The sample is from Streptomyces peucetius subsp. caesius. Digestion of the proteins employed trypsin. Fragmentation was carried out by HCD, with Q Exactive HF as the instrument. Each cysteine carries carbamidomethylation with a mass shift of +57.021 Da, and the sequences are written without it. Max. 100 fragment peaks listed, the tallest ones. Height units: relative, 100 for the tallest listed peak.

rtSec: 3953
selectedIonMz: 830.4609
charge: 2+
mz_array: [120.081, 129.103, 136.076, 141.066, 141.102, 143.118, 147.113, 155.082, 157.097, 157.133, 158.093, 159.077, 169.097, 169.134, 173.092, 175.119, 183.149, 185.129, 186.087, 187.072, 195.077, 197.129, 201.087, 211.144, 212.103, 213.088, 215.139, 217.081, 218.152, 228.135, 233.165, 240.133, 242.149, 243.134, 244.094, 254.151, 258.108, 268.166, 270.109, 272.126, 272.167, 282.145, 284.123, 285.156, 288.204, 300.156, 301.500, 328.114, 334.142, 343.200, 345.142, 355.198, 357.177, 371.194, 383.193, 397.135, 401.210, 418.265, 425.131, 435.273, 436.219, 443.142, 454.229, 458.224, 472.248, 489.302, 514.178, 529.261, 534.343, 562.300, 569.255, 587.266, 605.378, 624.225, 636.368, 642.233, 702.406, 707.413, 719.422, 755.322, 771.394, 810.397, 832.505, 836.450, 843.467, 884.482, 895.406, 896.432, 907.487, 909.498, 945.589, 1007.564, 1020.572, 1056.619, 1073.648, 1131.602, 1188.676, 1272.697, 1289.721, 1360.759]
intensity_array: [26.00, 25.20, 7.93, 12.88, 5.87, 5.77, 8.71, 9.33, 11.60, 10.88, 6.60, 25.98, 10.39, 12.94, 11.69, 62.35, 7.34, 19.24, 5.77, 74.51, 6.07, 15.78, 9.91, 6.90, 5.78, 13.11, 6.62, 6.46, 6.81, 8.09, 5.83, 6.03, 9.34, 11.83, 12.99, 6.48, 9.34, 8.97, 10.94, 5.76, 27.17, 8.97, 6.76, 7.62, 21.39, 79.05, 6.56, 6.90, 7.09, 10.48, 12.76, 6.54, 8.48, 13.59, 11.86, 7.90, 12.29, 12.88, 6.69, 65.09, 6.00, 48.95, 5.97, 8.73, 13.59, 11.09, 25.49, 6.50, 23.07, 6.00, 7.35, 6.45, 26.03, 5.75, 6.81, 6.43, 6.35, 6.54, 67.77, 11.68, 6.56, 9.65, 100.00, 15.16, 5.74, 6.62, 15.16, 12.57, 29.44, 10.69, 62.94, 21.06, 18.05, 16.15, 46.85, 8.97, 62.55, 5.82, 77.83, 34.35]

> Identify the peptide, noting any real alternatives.
GELATDQLLNAVFLR (0.99)

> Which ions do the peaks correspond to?
| m/z | ion |
|---|---|
| 120.081 | imm. F |
| 155.082 | internal AT-H2O |
| 157.133 | internal LA-CO |
| 158.093 | y_1-NH3 |
| 159.077 | a_2 |
| 173.092 | internal AT |
| 175.119 | y_1 |
| 185.129 | internal LA |
| 186.087 | internal NA |
| 187.072 | b_2 |
| 215.139 | internal EL-CO |
| 217.081 | internal TD |
| 228.135 | internal LN |
| 242.149 | internal QL |
| 243.134 | internal EL |
| 244.094 | internal DQ |
| 282.145 | b_3-H2O |
| 285.156 | internal NAV |
| 288.204 | y_2 |
| 300.156 | b_3 |
| 343.200 | a_4 |
| 345.142 | internal TDQ |
| 357.177 | internal DQL |
| 371.194 | b_4 |
| 435.273 | y_3 |
| 454.229 | b_5-H2O |
| 458.224 | internal TDQL |
| 534.343 | y_4 |
| 569.255 | b_6-H2O |
| 587.266 | b_6 |
| 605.378 | y_5 |
| 719.422 | y_6 |
| 810.397 | b_8-H2O |
| 832.505 | y_7 |
| 945.589 | y_8 |
| 1056.619 | y_9-NH3 |
| 1073.648 | y_9 |
| 1188.676 | y_10 |
| 1272.697 | y_11-NH3 |
| 1289.721 | y_11 |
| 1360.759 | y_12 |